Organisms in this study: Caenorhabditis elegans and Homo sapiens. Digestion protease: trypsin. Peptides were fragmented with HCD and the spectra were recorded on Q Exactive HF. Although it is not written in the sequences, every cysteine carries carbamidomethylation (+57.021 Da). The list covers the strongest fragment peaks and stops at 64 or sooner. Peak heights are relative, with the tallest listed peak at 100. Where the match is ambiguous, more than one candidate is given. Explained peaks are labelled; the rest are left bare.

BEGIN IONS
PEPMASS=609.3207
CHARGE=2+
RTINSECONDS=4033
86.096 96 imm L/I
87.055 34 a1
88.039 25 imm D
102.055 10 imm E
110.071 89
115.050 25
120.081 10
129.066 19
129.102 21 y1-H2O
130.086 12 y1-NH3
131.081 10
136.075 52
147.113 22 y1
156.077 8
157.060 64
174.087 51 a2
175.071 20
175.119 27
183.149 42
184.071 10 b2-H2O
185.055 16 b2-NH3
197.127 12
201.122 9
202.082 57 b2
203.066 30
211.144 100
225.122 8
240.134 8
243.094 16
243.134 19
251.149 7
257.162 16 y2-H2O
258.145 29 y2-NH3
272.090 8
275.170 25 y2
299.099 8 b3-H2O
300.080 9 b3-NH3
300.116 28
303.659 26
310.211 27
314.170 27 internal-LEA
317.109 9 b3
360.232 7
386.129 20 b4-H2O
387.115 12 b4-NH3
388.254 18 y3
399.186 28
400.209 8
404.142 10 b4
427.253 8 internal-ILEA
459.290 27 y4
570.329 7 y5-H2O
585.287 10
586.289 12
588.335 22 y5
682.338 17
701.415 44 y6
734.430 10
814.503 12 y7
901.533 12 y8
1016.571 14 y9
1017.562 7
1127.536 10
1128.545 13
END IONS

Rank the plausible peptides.
NSDSILEAIQK
Confidence in the match: 99%

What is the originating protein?
NADH dehydrogenase [ubiquinone] flavoprotein 2, mitochondrial (NDUFV2, P19404, Homo sapiens), residues 144 to 154.

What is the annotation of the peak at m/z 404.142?
It is b4 at m/z 404.142: the first 4 residues (NSDS), charge 1+.